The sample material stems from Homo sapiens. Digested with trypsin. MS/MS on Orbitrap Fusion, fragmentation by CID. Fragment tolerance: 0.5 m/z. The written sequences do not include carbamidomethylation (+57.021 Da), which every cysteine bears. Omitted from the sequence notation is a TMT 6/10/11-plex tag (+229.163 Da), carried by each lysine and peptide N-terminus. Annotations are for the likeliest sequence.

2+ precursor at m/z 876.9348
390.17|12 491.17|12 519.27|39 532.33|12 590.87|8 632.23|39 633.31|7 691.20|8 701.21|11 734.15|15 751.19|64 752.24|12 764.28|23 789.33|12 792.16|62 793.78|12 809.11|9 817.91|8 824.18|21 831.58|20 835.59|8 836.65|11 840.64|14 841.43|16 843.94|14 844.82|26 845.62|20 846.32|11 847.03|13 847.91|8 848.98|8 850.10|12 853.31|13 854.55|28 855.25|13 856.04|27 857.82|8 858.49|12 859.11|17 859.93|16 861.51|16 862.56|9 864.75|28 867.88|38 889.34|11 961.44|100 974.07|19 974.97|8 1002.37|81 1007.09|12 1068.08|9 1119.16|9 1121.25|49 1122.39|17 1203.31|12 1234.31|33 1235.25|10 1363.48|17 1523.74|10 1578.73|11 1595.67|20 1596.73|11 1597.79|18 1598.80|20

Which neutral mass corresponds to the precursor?
The neutral mass is 1751.855 Da, from (m/z − 1.00728) × 2.

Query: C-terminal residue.
The residue is arginine (R).

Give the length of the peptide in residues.
Residue count: 13.

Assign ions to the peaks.
y7 (751.19); y9 +PL (961.44); y10 +C (1121.25); y11 +L (1234.31); y12 +E (1363.48); b1 +C (390.17); b2 +E (519.27); b3 +L (632.23); b4 +C (792.16); b5 +P (889.34); b6 +L (1002.37); b12 (1578.73); y7-NH3 (734.15); y8-H2O (846.32); a2 (491.17); a4 (764.28); parent-H2O(2+) (867.88); b3 iso1 (633.31); y7 iso1 (752.24); y10 iso1 (1122.39); y11 iso1 (1235.25)

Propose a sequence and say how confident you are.
CELCPLPGTSAYR (very high, 99%)

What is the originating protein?
Fibrillin-3 (FBN3, Q75N90), residues 2336 to 2348.

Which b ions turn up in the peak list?
b1, b2, b3, b4, b5, b6 and b12.

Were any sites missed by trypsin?
Zero.